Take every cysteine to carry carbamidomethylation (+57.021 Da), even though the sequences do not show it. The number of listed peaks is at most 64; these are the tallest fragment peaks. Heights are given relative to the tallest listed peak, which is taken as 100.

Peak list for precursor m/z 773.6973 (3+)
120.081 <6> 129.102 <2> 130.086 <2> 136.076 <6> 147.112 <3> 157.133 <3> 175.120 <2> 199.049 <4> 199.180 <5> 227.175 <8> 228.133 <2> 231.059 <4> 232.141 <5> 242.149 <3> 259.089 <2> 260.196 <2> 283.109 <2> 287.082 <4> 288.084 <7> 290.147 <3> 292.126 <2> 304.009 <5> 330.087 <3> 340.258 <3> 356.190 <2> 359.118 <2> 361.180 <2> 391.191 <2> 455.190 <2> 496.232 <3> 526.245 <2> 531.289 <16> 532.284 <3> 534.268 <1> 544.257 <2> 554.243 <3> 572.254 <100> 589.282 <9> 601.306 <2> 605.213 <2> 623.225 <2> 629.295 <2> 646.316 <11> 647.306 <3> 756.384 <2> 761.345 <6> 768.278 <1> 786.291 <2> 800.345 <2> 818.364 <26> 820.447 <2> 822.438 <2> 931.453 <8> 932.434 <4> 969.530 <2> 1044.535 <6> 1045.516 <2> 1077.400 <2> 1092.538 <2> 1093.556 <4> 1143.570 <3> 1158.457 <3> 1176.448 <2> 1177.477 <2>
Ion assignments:
136.076 imm Y
175.120 y1
231.059 b2
232.141 y2
288.084 b3
359.118 b4
361.180 y3
455.190 int YYQ
531.289 y5
605.213 b6-H2O
623.225 b6
629.295 y6-NH3
646.316 y6
761.345 y7
768.278 b7-H2O
786.291 b7
800.345 y8-H2O
818.364 y8
931.453 y9
1044.535 y10
1077.400 b9
1158.457 b10-H2O
Assignment: DDGATYYYQVVLLGDN(deam)GLEGR [0.99]
Mods: deamidation on N16 | Error: -0.1 ppm | Matched intensity: 35% | Bond coverage: 15 of 20 | Protein's organism: Helicobacter cinaedi | Neutral mass: 2318.070 Da | Residues the ladder does not order: T5-Y6, Y8-Q9, G17-L18

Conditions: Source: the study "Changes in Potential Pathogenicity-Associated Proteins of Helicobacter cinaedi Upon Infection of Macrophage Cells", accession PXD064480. organism=Helicobacter cinaedi CCUG 18818 = ATCC BAA-847. Sample details: strain: ATCC BAA-847. Cleavage enzyme: trypsin. These spectra were measured on Q Exactive HF.